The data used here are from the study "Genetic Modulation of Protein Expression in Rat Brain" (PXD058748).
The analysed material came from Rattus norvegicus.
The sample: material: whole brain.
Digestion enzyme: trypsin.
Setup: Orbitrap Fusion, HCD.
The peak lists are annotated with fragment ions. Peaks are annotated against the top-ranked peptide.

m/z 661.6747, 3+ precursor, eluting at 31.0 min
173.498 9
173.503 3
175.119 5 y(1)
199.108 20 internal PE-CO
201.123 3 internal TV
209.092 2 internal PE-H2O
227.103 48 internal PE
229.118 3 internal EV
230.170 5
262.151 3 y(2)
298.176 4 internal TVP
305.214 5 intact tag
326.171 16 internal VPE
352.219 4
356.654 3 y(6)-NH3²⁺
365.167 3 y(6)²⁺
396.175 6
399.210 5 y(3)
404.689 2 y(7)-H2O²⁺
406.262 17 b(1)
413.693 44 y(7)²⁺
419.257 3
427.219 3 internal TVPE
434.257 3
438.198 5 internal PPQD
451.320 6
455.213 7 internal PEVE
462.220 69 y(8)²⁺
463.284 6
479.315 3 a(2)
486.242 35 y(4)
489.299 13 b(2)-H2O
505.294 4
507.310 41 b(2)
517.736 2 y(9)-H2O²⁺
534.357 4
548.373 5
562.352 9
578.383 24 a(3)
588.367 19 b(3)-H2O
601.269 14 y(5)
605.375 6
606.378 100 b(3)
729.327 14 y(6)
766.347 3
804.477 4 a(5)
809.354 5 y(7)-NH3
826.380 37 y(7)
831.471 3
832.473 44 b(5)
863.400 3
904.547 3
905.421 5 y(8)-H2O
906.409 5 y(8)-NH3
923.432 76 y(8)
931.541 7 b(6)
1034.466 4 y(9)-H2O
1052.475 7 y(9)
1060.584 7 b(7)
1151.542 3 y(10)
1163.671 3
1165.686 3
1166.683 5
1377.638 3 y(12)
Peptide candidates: {"[+304.2071]-TTVPEVEPPQDSHSR": "99%"}
Mods: a TMTpro tag on the N-terminus; Monoisotopic mass: 1982.0030 Da; Explained intensity: 89%; Bonds covered: 13 of 14; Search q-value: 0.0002; Precursor neutral mass: 1982.002 Da